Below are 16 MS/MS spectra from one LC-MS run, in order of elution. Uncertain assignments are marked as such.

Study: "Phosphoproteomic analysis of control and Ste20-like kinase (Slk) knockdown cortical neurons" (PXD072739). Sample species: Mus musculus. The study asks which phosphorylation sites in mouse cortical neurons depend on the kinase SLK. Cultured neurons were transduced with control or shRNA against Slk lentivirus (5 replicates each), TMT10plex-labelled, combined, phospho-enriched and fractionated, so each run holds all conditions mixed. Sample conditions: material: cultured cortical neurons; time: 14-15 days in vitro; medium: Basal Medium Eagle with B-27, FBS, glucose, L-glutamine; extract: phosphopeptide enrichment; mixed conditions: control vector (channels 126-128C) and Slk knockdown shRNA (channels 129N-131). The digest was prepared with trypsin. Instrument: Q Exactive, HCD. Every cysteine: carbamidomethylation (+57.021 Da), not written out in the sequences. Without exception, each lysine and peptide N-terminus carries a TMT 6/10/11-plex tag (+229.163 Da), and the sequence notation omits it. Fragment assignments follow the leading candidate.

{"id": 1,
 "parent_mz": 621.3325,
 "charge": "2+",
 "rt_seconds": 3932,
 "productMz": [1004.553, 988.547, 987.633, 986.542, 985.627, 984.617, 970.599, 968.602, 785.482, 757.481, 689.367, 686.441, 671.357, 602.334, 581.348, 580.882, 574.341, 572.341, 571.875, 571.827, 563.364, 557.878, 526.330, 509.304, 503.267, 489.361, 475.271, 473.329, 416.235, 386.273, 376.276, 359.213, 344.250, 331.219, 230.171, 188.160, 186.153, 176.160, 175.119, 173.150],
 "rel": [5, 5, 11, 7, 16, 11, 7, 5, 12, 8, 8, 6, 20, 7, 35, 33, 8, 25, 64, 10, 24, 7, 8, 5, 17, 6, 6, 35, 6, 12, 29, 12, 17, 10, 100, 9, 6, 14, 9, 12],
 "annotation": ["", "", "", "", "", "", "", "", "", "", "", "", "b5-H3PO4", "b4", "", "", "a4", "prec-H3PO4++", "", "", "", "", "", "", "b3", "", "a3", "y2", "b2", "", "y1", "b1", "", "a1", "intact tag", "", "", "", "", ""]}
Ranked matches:
  EGSVS(+79.97)PK | near certain
Modified residues: phosphorylation on S5
Error: +2.8 ppm
Explained intensity: 43%
Measured neutral mass: 1240.650 Da

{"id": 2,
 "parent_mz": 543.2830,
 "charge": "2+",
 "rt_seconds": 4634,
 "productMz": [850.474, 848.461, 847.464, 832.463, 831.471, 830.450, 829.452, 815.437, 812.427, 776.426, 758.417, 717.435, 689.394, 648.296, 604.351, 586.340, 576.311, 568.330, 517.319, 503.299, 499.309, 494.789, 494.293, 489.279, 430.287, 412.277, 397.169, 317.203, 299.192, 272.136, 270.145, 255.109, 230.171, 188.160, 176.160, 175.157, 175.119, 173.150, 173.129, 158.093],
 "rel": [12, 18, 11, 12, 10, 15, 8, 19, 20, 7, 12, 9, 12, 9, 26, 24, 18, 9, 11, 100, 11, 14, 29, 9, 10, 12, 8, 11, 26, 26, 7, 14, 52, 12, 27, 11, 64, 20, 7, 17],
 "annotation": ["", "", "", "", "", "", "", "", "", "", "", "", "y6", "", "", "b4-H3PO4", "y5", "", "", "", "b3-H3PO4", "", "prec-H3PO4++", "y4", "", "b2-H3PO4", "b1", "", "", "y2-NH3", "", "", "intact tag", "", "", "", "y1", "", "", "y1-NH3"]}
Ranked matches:
  S(+79.97)LSSLNR | very likely
  S(+79.97)ISSLNR | long shot
Modified residues: phosphorylation on S1
Error: +3.1 ppm
Explained intensity: 38%
Measured neutral mass: 1084.551 Da

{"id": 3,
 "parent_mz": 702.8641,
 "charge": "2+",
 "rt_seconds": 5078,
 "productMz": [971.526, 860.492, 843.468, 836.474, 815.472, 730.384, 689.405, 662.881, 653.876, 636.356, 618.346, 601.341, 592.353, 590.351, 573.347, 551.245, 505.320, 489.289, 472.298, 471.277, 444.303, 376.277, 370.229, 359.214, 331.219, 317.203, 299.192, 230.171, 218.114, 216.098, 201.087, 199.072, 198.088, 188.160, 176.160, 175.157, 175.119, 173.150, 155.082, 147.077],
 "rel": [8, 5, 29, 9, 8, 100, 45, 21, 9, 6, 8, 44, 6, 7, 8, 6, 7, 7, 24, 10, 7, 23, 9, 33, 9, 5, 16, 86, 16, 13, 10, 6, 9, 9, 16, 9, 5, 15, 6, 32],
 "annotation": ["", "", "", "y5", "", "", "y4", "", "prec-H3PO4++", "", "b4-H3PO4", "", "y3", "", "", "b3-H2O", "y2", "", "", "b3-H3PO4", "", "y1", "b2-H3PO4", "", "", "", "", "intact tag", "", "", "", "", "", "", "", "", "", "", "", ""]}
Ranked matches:
  S(+79.97)ATFPSEK | very likely
  SAT(+79.97)FPSEK | long shot
Modified residues: phosphorylation on S1
Error: +2.4 ppm
Explained intensity: 31%
Measured neutral mass: 1403.714 Da

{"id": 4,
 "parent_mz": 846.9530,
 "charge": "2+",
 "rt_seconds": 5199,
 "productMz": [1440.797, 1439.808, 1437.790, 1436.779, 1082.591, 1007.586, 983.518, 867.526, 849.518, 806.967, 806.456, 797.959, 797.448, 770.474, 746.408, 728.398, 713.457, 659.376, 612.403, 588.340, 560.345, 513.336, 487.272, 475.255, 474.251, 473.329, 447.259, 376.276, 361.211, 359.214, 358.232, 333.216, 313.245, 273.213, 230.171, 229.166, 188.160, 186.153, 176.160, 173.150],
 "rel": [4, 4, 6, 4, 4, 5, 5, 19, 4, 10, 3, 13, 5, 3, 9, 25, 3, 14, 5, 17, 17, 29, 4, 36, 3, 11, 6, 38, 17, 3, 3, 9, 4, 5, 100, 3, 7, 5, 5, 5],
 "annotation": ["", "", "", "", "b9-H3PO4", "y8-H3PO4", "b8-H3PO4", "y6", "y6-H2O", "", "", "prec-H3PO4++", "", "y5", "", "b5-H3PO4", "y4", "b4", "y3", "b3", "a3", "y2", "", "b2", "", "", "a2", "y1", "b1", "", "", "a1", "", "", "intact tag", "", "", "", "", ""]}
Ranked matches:
  MNIAS(+79.97)PGTVHK | near certain
Modified residues: phosphorylation on S5
Error: +4.6 ppm
Explained intensity: 78%
Measured neutral mass: 1691.891 Da

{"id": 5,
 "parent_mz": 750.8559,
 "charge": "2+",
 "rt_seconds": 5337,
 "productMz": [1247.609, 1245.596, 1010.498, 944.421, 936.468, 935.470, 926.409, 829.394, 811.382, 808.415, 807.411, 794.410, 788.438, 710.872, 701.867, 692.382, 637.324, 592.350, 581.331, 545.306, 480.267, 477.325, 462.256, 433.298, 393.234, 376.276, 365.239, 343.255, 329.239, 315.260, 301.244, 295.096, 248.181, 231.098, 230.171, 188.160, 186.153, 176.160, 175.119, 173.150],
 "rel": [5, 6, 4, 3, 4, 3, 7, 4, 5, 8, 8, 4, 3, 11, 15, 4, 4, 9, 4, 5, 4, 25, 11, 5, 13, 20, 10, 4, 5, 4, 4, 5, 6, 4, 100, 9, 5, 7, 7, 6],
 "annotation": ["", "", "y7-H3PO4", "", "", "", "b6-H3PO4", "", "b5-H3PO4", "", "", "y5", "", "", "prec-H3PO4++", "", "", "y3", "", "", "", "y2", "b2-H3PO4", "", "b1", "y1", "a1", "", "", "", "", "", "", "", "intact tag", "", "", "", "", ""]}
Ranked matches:
  YS(+79.97)FSDDTK | toss-up
  YSFS(+79.97)DDTK | toss-up
Measured neutral mass: 1499.697 Da

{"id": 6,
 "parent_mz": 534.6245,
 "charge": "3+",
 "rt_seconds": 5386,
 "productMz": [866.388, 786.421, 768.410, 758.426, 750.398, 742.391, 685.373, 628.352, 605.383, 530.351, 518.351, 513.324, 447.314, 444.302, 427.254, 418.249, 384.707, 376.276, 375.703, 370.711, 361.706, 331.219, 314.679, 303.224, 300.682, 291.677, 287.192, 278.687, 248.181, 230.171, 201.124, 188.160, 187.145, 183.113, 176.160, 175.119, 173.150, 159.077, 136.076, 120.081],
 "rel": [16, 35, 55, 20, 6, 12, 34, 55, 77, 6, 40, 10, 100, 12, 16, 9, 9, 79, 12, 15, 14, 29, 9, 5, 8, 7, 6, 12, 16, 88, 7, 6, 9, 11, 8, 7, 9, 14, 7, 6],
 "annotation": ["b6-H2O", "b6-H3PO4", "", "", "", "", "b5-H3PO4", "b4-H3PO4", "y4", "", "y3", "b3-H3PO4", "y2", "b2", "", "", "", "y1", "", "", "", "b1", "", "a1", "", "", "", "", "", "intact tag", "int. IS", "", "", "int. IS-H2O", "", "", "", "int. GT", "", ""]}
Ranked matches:
  TIS(+79.97)DGTISAAK | near certain
Modified residues: phosphorylation on S3
Error: +2.4 ppm
Explained intensity: 68%
Measured neutral mass: 1600.852 Da

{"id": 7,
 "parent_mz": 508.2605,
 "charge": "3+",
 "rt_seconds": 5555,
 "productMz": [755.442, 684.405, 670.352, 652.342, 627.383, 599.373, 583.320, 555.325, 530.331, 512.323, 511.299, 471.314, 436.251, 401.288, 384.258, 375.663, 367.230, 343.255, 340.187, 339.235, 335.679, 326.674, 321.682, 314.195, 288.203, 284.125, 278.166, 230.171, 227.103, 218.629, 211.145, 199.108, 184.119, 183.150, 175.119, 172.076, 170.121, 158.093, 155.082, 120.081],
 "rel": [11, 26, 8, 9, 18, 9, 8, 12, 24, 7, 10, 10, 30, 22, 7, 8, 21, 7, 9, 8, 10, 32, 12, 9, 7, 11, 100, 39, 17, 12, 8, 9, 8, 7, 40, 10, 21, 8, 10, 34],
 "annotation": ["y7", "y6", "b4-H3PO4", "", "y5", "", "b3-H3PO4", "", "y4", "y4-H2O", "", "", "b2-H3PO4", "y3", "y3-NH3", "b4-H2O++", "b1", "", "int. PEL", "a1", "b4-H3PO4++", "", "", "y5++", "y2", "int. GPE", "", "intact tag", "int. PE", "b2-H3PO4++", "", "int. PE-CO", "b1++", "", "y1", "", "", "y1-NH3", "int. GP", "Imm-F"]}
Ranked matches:
  HS(+79.97)FSAGPELLR | very likely
Modified residues: phosphorylation on S2
Error: +3.5 ppm
Explained intensity: 63%
Measured neutral mass: 1521.760 Da

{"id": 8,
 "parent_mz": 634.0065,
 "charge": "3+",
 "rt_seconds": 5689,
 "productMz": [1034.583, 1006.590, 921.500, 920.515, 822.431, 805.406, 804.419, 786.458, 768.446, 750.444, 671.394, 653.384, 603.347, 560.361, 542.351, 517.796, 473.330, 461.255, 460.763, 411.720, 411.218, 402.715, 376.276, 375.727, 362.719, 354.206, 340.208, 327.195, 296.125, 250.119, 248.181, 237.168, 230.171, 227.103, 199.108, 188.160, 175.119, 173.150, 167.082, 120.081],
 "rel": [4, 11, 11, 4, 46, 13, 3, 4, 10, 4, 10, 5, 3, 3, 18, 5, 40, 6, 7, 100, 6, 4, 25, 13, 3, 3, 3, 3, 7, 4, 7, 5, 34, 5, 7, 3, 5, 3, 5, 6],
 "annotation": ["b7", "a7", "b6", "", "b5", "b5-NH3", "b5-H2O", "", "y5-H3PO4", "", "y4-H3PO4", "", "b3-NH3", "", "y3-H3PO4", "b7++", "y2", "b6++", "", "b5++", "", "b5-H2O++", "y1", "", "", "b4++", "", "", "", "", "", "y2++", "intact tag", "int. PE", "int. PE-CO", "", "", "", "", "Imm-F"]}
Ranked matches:
  RSFSDVLPES(+79.97)PK | near certain
Modified residues: phosphorylation on S10
Error: +3.6 ppm
Explained intensity: 81%
Measured neutral mass: 1898.998 Da

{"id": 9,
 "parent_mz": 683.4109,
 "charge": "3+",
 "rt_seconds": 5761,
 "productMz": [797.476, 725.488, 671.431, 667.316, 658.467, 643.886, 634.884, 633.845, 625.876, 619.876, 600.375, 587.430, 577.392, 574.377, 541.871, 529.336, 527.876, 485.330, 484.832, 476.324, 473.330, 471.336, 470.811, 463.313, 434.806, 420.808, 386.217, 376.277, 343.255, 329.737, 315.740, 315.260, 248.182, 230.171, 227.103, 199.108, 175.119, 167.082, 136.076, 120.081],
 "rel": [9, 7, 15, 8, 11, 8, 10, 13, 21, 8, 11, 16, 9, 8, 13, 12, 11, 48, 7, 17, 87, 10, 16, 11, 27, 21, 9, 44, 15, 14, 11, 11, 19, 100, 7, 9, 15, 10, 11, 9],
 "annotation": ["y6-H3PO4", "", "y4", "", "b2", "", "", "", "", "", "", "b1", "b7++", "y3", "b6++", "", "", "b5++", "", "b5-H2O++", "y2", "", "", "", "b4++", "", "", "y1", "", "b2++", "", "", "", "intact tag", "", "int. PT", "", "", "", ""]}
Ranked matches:
  KAPLTLAGS(+79.97)PTPK | near certain
Modified residues: phosphorylation on S9
Error: +2.8 ppm
Explained intensity: 59%
Measured neutral mass: 2047.211 Da

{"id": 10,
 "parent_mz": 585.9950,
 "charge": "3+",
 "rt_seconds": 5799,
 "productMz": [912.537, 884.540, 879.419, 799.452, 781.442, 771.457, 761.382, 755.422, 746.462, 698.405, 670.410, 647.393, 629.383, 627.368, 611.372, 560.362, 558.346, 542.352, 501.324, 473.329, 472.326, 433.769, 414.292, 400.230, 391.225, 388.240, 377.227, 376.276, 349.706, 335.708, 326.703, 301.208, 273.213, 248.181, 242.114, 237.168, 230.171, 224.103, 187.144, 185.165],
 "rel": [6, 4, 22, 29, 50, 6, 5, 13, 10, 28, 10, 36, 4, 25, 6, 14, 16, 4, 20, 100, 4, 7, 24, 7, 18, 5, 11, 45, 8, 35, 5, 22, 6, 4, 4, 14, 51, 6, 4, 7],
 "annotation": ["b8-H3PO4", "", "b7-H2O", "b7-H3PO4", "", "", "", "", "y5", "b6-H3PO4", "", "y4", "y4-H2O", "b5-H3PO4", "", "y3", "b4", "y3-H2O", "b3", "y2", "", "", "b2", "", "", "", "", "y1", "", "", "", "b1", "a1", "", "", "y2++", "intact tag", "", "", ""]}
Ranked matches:
  ALSGS(+79.97)ATLVSSPK | near certain
Modified residues: phosphorylation on S5
Error: +2.7 ppm
Explained intensity: 68%
Measured neutral mass: 1754.963 Da

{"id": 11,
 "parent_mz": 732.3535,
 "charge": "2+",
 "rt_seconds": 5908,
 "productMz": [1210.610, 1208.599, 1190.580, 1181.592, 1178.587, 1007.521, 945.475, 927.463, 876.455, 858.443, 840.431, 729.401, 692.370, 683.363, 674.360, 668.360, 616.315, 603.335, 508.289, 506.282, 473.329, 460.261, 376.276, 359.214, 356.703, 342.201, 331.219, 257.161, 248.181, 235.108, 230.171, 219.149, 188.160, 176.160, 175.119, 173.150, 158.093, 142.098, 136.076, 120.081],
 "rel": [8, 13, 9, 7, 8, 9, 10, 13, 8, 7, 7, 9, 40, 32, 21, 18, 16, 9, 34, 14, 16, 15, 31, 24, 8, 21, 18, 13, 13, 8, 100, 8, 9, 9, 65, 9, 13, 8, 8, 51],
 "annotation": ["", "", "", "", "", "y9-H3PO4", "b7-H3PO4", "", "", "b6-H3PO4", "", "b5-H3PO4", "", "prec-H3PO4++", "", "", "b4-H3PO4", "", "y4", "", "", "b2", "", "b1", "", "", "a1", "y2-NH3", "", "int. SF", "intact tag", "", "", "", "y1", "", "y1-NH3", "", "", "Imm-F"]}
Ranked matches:
  ETSS(+79.97)LESFVR | toss-up
  ETS(+79.97)SLESFVR | toss-up
Measured neutral mass: 1462.692 Da

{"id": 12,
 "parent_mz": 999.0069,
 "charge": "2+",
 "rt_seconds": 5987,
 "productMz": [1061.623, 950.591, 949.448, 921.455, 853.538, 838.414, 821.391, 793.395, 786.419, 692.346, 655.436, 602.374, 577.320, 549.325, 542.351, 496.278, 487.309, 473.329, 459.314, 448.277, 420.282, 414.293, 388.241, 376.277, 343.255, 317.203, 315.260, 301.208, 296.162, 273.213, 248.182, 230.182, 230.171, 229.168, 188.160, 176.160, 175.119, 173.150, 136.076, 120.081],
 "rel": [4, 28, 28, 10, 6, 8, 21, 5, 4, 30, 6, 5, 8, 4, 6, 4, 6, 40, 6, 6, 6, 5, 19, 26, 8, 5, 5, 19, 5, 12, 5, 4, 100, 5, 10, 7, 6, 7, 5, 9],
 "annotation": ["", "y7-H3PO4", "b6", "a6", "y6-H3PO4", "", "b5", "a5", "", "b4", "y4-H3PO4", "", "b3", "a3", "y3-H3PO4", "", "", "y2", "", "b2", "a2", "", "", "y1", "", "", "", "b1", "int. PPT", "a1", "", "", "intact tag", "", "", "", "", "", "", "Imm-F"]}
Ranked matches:
  AFEDEQPPTLS(+79.97)PK | near certain
Modified residues: phosphorylation on S11
Error: +1.6 ppm
Explained intensity: 75%
Measured neutral mass: 1995.999 Da

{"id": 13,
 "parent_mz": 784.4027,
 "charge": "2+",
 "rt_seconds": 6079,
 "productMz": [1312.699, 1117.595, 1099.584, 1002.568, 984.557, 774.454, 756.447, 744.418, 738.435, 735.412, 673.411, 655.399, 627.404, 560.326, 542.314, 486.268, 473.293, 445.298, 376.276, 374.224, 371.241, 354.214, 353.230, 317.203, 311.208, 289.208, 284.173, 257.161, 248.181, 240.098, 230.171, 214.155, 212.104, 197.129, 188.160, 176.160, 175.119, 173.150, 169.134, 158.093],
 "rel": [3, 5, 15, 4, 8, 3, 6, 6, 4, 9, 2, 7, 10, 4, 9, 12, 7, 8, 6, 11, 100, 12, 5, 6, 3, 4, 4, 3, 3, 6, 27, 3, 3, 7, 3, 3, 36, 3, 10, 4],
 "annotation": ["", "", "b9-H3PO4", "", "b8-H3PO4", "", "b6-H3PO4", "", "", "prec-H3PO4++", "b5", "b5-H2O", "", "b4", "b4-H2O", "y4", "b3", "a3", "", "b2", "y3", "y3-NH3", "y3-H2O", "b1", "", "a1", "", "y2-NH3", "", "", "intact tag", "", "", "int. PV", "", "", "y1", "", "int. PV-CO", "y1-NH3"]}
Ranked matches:
  SGVSIT(+79.97)IDDPVR | near certain
Modified residues: phosphorylation on T6
Error: +3.3 ppm
Explained intensity: 82%
Measured neutral mass: 1566.791 Da

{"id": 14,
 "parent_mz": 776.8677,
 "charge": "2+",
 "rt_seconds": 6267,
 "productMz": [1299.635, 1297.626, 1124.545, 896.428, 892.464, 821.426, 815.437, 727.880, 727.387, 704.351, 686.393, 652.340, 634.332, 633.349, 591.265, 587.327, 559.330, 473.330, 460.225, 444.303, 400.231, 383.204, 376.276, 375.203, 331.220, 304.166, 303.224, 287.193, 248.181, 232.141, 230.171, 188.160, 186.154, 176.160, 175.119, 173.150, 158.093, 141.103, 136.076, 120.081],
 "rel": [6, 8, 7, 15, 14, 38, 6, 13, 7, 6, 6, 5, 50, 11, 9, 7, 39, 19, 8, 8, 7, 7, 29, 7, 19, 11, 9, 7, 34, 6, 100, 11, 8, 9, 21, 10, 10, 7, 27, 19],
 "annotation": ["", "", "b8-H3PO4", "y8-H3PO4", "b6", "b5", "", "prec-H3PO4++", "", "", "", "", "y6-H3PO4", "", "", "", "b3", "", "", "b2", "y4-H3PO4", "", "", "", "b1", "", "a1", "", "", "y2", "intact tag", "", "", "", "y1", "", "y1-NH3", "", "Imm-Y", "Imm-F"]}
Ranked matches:
  TIDFDAYS(+79.97)VGR | near certain
Modified residues: phosphorylation on S8
Error: +2.3 ppm
Explained intensity: 63%
Measured neutral mass: 1551.721 Da

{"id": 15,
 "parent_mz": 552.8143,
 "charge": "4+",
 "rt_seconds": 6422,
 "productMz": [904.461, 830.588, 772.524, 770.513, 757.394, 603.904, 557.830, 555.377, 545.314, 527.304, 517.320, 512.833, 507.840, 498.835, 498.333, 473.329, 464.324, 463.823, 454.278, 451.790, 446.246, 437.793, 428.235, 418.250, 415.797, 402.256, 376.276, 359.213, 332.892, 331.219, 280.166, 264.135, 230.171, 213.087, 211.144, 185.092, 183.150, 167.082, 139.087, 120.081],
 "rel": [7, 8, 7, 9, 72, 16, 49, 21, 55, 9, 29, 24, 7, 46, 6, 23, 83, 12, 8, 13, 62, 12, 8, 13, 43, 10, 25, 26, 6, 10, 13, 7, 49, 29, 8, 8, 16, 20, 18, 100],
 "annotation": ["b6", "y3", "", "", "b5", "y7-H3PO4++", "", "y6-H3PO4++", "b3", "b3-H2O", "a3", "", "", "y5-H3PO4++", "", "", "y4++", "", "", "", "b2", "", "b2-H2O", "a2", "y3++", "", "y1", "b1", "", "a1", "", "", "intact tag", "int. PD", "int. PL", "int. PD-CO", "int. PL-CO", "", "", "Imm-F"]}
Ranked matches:
  ESVPDFPLS(+79.97)PPKK | near certain
Modified residues: phosphorylation on S9
Error: +3.1 ppm
Explained intensity: 75%
Measured neutral mass: 2207.228 Da

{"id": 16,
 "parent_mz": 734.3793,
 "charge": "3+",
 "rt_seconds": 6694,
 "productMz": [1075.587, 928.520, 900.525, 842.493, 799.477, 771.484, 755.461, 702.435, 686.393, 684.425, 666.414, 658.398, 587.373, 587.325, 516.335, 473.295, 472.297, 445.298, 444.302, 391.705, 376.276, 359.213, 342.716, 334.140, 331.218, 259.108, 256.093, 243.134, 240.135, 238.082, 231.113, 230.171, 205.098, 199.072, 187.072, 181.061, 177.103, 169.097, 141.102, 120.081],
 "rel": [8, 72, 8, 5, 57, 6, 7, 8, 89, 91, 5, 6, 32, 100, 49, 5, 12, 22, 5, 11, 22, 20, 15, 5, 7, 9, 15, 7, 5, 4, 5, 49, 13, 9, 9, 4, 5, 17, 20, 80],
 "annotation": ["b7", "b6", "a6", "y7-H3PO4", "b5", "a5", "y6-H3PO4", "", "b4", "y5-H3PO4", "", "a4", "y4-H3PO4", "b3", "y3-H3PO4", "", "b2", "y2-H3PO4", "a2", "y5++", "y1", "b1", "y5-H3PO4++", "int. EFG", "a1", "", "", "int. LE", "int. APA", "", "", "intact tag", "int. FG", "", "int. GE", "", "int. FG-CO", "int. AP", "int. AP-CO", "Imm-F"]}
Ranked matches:
  EIDVLEFGESAPAAS(+79.97)K | near certain
Modified residues: phosphorylation on S15
Error: +4.1 ppm
Explained intensity: 93%
Measured neutral mass: 2200.116 Da